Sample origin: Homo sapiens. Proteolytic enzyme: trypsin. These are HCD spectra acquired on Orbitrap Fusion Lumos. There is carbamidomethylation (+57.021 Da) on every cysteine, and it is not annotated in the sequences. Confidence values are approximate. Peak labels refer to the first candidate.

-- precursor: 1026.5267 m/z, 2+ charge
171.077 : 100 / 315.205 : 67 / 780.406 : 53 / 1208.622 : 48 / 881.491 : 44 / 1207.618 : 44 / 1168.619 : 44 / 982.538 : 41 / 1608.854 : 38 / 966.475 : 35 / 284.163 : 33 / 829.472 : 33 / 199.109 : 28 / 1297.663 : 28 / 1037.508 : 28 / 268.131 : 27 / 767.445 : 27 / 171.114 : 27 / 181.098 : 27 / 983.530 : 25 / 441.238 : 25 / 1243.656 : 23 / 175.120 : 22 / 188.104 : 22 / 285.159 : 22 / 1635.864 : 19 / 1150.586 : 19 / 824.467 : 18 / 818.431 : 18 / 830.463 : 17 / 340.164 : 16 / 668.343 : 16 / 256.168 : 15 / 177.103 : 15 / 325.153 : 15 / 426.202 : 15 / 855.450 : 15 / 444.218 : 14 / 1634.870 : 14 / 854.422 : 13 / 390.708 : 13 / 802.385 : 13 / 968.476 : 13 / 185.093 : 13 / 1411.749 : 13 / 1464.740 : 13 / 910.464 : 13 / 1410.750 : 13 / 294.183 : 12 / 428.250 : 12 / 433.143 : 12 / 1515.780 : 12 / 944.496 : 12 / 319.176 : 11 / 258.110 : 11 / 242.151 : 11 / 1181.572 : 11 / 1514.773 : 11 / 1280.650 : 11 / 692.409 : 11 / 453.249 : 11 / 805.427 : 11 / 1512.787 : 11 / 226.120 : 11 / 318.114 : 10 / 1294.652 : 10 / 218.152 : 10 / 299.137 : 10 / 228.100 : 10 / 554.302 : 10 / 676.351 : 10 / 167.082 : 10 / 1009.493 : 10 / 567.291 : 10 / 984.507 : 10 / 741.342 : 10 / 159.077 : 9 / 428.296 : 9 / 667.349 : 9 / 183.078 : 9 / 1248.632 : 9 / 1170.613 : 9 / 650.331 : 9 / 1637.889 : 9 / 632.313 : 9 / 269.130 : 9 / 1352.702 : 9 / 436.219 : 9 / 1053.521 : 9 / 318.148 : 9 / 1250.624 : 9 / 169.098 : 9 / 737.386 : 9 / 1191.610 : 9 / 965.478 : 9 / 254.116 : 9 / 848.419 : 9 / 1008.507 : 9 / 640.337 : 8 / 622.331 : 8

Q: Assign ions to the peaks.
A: 218.152 [y2 +AK] | 315.205 [y3 +P] | 767.445 [y8] | 824.467 [y9 +G] | 881.491 [y10 +G] | 982.538 [y11 +T] | 1168.619 [y12 +W] | 1297.663 [y13 +E] | 1410.750 [y14 +L] | 1608.854 [y16 +PT] | 855.450 [y17^2+ +T] | 159.077 [b2 +TG] | 1280.650 [y13-NH3] | 228.100 [b3-H2O] | 325.153 [b4-H2O] | 426.202 [b5-H2O] | 737.386 [b8-H2O] | 340.164 [int(PGGQ)] | 441.238 [int(PTLE)] | 453.249 [int(PGGQL)] | 1411.749 [y14 isotope]

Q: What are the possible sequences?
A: TGSPTPTLEWTGGPGGQLPAK (confidence 99%)

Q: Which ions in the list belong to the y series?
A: y2, y3, y8, y9, y10, y11, y12, y13, y14, y16 and y17.

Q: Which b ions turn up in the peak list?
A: b2.